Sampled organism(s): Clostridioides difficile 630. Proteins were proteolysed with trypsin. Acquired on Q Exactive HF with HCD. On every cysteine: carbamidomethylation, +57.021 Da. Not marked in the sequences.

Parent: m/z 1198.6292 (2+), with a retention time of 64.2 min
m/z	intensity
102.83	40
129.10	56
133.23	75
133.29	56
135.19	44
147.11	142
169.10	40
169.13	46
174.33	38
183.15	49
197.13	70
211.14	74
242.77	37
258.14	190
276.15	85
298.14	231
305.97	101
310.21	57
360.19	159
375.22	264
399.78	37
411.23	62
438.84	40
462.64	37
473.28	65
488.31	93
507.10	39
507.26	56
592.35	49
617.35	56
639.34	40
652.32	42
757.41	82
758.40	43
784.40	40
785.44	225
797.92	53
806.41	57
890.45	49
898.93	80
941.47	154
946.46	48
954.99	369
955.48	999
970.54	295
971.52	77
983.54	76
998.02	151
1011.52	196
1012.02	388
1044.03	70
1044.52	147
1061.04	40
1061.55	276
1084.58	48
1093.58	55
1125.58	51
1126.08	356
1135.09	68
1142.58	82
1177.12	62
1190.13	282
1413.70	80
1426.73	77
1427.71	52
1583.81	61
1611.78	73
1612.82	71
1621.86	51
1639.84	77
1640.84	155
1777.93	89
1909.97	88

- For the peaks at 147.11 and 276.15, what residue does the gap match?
  Peak-to-peak difference 129.04; matches glutamate (E), residue mass 129.04.

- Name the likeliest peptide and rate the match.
  LPVYFHGRPGGMTPTPAEIVEK
Probability: 99%

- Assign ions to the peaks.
  129.10 → y1-18
147.11 → y1
169.10 → int(PA)
169.13 → int(PV-28)
183.15 → a2
197.13 → int(PV)
211.14 → b2
258.14 → y2-18
276.15 → y2
298.14 → int(PAE)
310.21 → b3
360.19 → int(PVY)
375.22 → y3
411.23 → int(PAEI)
473.28 → b4
488.31 → y4
507.26 → int(PVYF)
617.35 → y5
639.34 → int(PAEIVE)
757.41 → b6
785.44 → y7
806.41 → b15^2
890.45 → b17^2
946.46 → b18-17^2
954.99 → b18^2
970.54 → b8
983.54 → y9
1011.52 → b19^2
1012.02 → b19^2 13C
1044.03 → y19^2
1044.52 → y19^2 13C
1061.04 → b20^2
1084.58 → y10
1093.58 → y20^2
1125.58 → b21^2
1190.13 → prec-17^2
1413.70 → b13
1426.73 → y14
1583.81 → a15
1611.78 → b15
1621.86 → y16-18
1639.84 → y16

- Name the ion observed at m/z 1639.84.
  m/z 1639.84 corresponds to y16, i.e. the last 16 residues (GRPGGMTPTPAEIVEK), charge 1+.

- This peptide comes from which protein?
  Ferredoxin/flavodoxin oxidoreductase,alpha subunit (CD630_01160, Q18CK8), residues 323 to 344.

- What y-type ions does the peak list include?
  y1, y2, y3, y4, y5, y7, y9, y10, y14, y16, y19 and y20.

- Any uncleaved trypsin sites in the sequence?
  No missed cleavages.